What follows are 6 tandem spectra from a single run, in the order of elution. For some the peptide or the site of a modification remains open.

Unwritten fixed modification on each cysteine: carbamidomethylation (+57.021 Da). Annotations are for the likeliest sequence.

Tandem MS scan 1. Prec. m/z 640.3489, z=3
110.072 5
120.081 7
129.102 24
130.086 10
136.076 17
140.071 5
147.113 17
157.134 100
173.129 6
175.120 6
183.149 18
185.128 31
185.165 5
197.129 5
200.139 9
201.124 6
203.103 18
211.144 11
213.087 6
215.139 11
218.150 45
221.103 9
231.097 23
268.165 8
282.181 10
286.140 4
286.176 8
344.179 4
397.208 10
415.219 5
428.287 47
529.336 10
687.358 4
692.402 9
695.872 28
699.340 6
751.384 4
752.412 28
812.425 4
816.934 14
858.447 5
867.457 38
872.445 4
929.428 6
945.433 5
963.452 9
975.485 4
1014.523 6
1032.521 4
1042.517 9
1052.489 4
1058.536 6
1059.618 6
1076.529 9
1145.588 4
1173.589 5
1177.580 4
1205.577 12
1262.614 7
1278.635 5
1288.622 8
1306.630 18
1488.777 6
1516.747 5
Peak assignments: 147.113 [y1 +K], 218.150 [y2 +A], 428.287 [y4 +PI], 529.336 [y5 +T], 692.402 [y6 +Y], 695.872 [y12++], 752.412 [y13++ +I], 816.934 [y14++ +E], 867.457 [y15++ +T], 185.128 [b2 +AI], 286.176 [b3 +T], 415.219 [b4 +E], 129.102 [y1-H2O], 130.086 [y1-NH3], 200.139 [y2-H2O], 201.124 [y2-NH3], 687.358 [y12-NH3++], 858.447 [y15-H2O++], 268.165 [b3-H2O], 397.208 [b4-H2O], 157.134 [a2], 183.149 [internal-PI-CO], 197.129 [internal-IT-H2O], 203.103 [internal-TE-CO], 211.144 [internal-PI], 213.087 [internal-TE-H2O], 215.139 [internal-IT], 231.097 [internal-TE], 282.181 [internal-PIA], 344.179 [internal-ITE], 136.076 [Imm-Y]
Peptide: AITEIGERENIYTPIAK with an M+1 precursor (99%)

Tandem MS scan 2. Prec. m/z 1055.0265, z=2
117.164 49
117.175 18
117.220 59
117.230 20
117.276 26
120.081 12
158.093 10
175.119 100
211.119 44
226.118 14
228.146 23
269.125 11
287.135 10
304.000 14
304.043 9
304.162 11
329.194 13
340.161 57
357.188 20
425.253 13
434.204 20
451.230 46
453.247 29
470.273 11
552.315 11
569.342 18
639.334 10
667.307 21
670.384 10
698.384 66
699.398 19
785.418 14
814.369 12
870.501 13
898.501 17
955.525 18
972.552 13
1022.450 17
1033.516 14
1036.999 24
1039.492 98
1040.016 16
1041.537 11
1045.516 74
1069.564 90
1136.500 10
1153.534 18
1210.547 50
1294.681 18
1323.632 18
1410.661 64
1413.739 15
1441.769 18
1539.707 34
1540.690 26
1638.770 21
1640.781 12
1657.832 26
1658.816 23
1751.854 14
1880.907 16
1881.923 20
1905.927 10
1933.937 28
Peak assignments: 175.119 [y1 +R], 304.162 [y2 +E], 451.230 [y3 +F], 667.307 [y5 +SE], 814.369 [y6 +F], 1039.492 [y8 +PQ], 1153.534 [y9 +N], 1210.547 [y10 +G], 1323.632 [y11 +L], 1410.661 [y12 +S], 1539.707 [y13 +E], 1638.770 [y14 +V], 1751.854 [y15 +I], 1880.907 [y16 +E], 228.146 [b2 +AR], 357.188 [b3 +E], 470.273 [b4 +I], 569.342 [b5 +V], 698.384 [b6 +E], 785.418 [b7 +S], 898.501 [b8 +L], 955.525 [b9 +G], 1069.564 [b10 +N], 1294.681 [b12 +PQ], 1441.769 [b13 +F], 1657.832 [b15 +SE], 1933.937 [b17 +FE], 158.093 [y1-NH3], 287.135 [y2-NH3], 434.204 [y3-NH3], 1022.450 [y8-NH3], 1136.500 [y9-NH3], 211.119 [b2-NH3], 340.161 [b3-NH3], 453.247 [b4-NH3], 552.315 [b5-NH3], 639.334 [b12-NH3++], 1640.781 [b15-NH3], 329.194 [a3], 870.501 [a8], 1905.927 [a17], 1045.516 [p-H2O++], 226.118 [internal-PQ], 269.125 [internal-GNP], 120.081 [Imm-F], 1881.923 [y16 M+1]
Peptide: AREIVESLGNPQFSEFER with an M+1 precursor (99%)

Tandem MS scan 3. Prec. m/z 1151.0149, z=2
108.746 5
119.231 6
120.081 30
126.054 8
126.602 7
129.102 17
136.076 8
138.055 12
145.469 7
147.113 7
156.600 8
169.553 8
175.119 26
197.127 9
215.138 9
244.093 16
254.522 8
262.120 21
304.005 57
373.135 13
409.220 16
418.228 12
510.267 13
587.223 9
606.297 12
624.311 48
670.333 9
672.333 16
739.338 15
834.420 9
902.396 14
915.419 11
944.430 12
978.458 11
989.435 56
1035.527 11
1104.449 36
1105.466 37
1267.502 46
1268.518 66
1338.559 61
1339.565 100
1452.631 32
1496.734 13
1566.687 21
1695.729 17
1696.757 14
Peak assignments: 175.119 [y1 +R], 409.220 [y3 +AY], 510.267 [y4 +T], 624.311 [y5 +N], 739.338 [y6 +D], 902.396 [y7 +Y], 989.435 [y8 +S], 1104.449 [y9 +D], 1267.502 [y10 +Y], 1338.559 [y11 +A], 215.138 [b2 +LT], 606.297 [y5-H2O], 197.127 [b2-H2O], 944.430 [b8-NH3], 244.093 [internal-NE], 262.120 [internal-FN], 373.135 [internal-NEE], 120.081 [Imm-F], 136.076 [Imm-Y], 1339.565 [y11 M+1]
Peptide: LTFNEENLAYDSYDNTAYR with an M+2 precursor (70%) / LTFNEEN(deam)LAYDSYDNTAYR with an M+1 precursor (30%)

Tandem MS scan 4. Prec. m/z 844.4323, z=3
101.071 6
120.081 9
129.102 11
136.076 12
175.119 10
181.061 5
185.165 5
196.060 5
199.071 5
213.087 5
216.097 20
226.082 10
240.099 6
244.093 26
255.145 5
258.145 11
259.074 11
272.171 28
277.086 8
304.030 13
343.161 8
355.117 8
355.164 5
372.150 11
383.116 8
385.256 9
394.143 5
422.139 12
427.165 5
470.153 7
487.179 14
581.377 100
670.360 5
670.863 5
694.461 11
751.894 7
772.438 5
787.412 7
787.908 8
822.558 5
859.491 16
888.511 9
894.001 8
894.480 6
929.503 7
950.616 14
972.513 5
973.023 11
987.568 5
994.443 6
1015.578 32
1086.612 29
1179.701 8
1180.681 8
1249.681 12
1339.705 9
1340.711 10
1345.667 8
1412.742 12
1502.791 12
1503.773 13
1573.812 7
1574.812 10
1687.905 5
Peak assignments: 175.119 [y1 +R], 272.171 [y2 +P], 385.256 [y3 +I], 581.377 [y5 +PV], 694.461 [y6 +I], 822.558 [y7 +K], 950.616 [y8 +Q], 1339.705 [y11 +CND], 670.360 [y11++], 1502.791 [y12 +Y], 751.894 [y12++], 1573.812 [y13 +A], 787.412 [y13++], 972.513 [y17++], 244.093 [b2 +NE], 372.150 [b3 +Q], 487.179 [b4 +D], 255.145 [y2-NH3], 226.082 [b2-H2O], 470.153 [b4-NH3], 216.097 [a2], 258.145 [internal-VSA], 343.161 [internal-QDV], 101.071 [Imm-Q], 136.076 [Imm-Y], 670.863 [y11++ M+1], 787.908 [y13++ M+1], 973.023 [y17++ M+1], 1340.711 [y11 M+1], 1574.812 [y13 M+1]
Peptide: NEQDVSAVLAYCNDQKIPVIPR with an M+2 precursor (99%)

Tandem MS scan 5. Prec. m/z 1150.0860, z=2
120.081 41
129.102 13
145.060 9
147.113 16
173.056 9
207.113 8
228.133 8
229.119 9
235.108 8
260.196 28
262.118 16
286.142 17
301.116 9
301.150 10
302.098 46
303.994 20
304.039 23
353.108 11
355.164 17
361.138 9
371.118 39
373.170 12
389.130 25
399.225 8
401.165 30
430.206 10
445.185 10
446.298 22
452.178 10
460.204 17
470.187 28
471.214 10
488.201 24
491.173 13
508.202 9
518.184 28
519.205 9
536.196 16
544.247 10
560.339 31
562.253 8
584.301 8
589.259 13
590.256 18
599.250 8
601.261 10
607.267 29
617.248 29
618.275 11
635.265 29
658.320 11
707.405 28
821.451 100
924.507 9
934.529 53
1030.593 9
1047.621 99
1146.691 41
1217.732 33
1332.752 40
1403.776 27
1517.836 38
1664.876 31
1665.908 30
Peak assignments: 147.113 [y1 +K], 260.196 [y2 +L], 446.298 [y4 +SV], 560.339 [y5 +N], 707.405 [y6 +F], 821.451 [y7 +N], 934.529 [y8 +I], 1047.621 [y9 +L], 1146.691 [y10 +V], 1217.732 [y11 +A], 1332.752 [y12 +D], 1403.776 [y13 +A], 1517.836 [y14 +N], 1664.876 [y15 +F], 235.108 [b2 +FS], 536.196 [b5 +N(deam)GE], 635.265 [b6 +V], 129.102 [y1-H2O], 1030.593 [y9-NH3], 518.184 [b5-H2O], 617.248 [b6-H2O], 207.113 [a2], 508.202 [a5], 607.267 [a6], 145.060 [internal-N(deam)G-CO], 173.056 [internal-N(deam)G], 228.133 [internal-IN], 229.119 [internal-EV], 262.118 [internal-FN], 286.142 [internal-GEV], 301.116 [internal-NAD], 301.150 [internal-NSV], 302.098 [internal-N(deam)GE], 389.130 [internal-SN(deam)GE], 399.225 [internal-DAVL], 401.165 [internal-N(deam)GEV], 120.081 [Imm-F]
Peptide: FSN(deam)GEVFNADAVLINFNSVLK (90%)

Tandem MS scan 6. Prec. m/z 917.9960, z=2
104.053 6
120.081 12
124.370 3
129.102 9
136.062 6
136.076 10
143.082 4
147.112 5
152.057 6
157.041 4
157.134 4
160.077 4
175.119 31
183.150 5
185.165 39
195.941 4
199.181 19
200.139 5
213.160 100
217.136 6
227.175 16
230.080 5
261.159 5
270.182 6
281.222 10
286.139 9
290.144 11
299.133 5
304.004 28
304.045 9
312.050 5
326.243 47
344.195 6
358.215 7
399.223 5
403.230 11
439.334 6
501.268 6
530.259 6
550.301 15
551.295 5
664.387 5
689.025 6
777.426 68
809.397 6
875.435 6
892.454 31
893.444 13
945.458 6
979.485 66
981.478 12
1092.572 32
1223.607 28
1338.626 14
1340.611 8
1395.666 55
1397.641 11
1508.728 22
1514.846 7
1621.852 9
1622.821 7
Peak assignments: 175.119 [y1 +R], 290.144 [y2 +D], 403.230 [y3 +L], 550.301 [y4 +F], 777.426 [y6 +NI], 892.454 [y7 +N(deam)], 979.485 [y8 +S], 1092.572 [y9 +L], 1223.607 [y10 +M], 1338.626 [y11 +D], 1395.666 [y12 +G], 1508.728 [y13 +L], 1621.852 [y14 +L], 213.160 [b2 +VL], 326.243 [b3 +L], 439.334 [b4 +L], 875.435 [y7-NH3], 185.165 [a2], 199.181 [internal-LL-CO], 227.175 [internal-LL], 261.159 [internal-IF], 286.139 [internal-LGD], 399.223 [internal-LLGD], 104.053 [Imm-M], 120.081 [Imm-F]
Peptide: VLLLGDMLSN(deam)NIFLDR with an M+1 precursor (90%)

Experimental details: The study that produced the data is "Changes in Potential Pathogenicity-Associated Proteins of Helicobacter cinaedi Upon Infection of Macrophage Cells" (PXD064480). Source species: Helicobacter cinaedi CCUG 18818 = ATCC BAA-847. Sample conditions: strain: ATCC BAA-847. The digesting enzyme was trypsin. Analysis was carried out on Q Exactive HF.